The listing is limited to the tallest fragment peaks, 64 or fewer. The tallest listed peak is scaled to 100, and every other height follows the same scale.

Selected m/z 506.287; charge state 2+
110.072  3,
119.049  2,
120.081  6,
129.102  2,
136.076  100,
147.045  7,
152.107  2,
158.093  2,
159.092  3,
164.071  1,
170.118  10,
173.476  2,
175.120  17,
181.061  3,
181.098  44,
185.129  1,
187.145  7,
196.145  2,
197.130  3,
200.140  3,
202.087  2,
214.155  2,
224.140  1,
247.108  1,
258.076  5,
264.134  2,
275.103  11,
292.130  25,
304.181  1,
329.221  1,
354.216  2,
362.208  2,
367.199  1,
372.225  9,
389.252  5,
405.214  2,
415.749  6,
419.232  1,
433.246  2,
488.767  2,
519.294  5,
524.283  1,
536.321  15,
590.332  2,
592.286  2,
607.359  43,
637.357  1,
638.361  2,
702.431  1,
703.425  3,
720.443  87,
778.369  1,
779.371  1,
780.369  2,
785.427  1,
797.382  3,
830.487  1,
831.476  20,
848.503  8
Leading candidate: YQLAFK(hib)R, fairly high, 90%
Matched intensity: 73%
From protein: Guanine nucleotide-binding protein G(I)/G(S)/G(O) subunit gamma-13 (Gng13, Q9JMF3)
Order not fixed by the main ion series: none
Ion assignments: {"120.08": "immonium F", "136.08": "immonium Y", "158.09": "y1-NH3", "175.12": "y1", "185.13": "LA internal", "264.13": "a2", "275.10": "b2-NH3", "292.13": "b2", "304.18": "y4++", "362.21": "FK(hib) internal", "372.23": "y2-NH3", "389.25": "y2", "405.21": "b3", "419.23": "b6++", "433.25": "AFK(hib) internal", "519.29": "y3-NH3", "536.32": "y3", "590.33": "y4-NH3", "607.36": "y4", "720.44": "y5", "831.48": "y6-NH3", "848.50": "y6"}

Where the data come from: Species of origin: Mus musculus. The study examines how lactate accumulating during the ischemia stage of ischemic stroke affects brain injury through protein lysine lactylation. Label-free proteome and lactylproteome profiling compared mouse ischemic cortex from sham mice, mice after 6 h ischemia, and mice after 1.5 h ischemia plus 24 h reperfusion, with three replicates per group. Cleavage enzyme: trypsin. Data were collected with HCD fragmentation on Q Exactive Plus.